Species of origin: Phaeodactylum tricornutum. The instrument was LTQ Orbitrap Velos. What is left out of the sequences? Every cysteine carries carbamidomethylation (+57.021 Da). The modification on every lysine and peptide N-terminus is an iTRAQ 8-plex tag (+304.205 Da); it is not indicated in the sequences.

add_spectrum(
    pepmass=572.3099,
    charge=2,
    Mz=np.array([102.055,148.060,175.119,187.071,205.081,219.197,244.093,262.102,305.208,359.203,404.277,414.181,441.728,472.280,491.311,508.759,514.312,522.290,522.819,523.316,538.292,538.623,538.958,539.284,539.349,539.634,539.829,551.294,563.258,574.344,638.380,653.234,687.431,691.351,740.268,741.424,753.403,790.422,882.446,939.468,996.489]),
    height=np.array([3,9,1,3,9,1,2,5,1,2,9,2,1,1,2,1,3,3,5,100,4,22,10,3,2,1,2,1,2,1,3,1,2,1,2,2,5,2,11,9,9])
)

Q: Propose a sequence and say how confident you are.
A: VM(ox)AYPSR (99%)

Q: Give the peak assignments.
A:
mz,ion
523.316,a2
882.446,b5
404.277,b1
359.203,y3
305.208,intact tag
175.119,y1

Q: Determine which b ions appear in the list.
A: b1 and b5.

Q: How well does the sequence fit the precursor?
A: With a calculated m/z of 572.3103, the error comes to -0.7 ppm.